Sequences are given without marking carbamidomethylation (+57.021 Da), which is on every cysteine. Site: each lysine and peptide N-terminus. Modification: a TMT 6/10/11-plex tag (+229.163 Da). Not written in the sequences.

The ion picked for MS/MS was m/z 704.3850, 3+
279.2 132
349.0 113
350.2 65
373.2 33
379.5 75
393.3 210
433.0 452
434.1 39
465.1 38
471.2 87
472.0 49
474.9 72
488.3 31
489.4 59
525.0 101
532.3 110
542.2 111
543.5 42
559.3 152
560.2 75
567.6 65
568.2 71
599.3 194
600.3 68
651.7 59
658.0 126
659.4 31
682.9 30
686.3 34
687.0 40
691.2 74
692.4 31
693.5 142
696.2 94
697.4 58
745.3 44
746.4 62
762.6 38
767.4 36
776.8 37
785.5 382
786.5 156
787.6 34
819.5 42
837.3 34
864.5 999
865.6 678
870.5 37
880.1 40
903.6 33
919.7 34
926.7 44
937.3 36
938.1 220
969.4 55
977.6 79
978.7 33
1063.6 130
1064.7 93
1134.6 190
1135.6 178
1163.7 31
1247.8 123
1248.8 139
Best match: QIAGWYDALPAHWVVR
Chance of being right: 99%
Theoretical neutral mass: 2110.1315 Da
Matched intensity: 64%
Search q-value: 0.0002
Order not fixed by the main ion series: Q1-I2, A3-G4, P10-A11, V15-R16
Peaks accounted for: 373.2 is y3, 559.3 is y4, 696.2 is y5, 349.0 is y5^2+, 864.5 is y7, 433.0 is y7^2+, 977.6 is y8, 489.4 is y8^2+, 525.0 is y9^2+, 1163.7 is y10, 471.2 is b2, 599.3 is b4, 393.3 is b5^2+, 1063.6 is b7, 532.3 is b7^2+, 1134.6 is b8, 1247.8 is b9, 919.7 is b14^2+, 542.2 is b3 or y4-17, 785.5 is b5 or y13^2+, 560.2 is y4 iso1, 600.3 is b4 iso1, 865.6 is y7 iso1, 978.7 is y8 iso1, 1064.7 is b7 iso1

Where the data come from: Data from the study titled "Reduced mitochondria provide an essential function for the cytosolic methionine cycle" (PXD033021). Organism: Paratrimastix pyriformis. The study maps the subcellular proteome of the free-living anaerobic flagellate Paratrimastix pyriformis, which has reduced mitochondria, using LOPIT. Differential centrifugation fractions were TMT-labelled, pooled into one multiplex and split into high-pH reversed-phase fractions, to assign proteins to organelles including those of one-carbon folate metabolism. Sample conditions: material: cells; tmt channels: differential centrifugation subcellular fractions (LOPIT). The peptides come from proteins digested with trypsin. Instrument: Orbitrap Fusion; fragmentation: CID. Fragment m/z values are accurate only to about 0.5.